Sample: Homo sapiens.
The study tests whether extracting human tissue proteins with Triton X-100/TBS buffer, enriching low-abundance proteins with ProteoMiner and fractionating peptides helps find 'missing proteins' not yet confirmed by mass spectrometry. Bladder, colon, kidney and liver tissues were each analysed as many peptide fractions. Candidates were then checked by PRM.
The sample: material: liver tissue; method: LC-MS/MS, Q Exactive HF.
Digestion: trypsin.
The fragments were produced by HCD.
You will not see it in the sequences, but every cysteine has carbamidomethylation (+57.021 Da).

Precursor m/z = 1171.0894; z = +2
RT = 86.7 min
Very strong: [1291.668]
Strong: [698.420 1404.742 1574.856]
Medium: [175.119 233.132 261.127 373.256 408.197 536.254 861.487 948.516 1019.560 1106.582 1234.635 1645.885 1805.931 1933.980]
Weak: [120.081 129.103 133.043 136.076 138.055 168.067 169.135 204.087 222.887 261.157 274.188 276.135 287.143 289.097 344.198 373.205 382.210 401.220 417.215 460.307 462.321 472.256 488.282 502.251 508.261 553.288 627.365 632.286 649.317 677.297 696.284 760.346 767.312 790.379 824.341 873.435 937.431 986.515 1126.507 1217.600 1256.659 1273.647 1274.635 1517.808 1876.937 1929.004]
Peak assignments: 175.119 (y_1), 274.188 (y_2), 373.256 (y_3), 488.282 (y_4), 698.420 (y_6), 861.487 (y_7), 948.516 (y_8), 1019.560 (y_9), 1106.582 (y_10), 1234.635 (y_11), 1291.668 (y_12), 1404.742 (y_13), 1574.856 (y_15), 1645.885 (y_16), 1805.931 (y_17), 1876.937 (y_18), 1933.980 (y_19), 261.127 (b_2), 408.197 (b_3), 536.254 (b_5), 696.284 (b_6), 767.312 (b_7), 824.341 (b_8), 937.431 (b_9), 1273.647 (y_12-H2O), 1274.635 (y_12-NH3), 344.198 (b_3-CH4SO), 401.220 (b_4-CH4SO), 472.256 (b_5-CH4SO), 632.286 (b_6-CH4SO), 760.346 (b_8-CH4SO), 873.435 (b_9-CH4SO), 986.515 (b_10-CH4SO), 1217.600 (b_12-H2O), 233.132 (a_2), 508.261 (a_5), 276.135 (int FGA), 289.097 (int GAC), 120.081 (immonium F), 133.043 (immonium C(cam)), 136.076 (immonium Y)
Interpretation: M[+15.9949]IFGACAGLIGQSASYPLDVVR (confidence 0.99)
Mods: oxidation on M1; Formula: C103H165N27O31S2; Monoisotopic mass: 2340.1606 Da; Precursor mass error: +1.5 ppm; Share of listed intensity explained: 87%; From protein: Mitochondrial coenzyme A transporter SLC25A42 (SLC25A42, Q86VD7); Organism: Homo sapiens; Precursor neutral mass: 2340.164 Da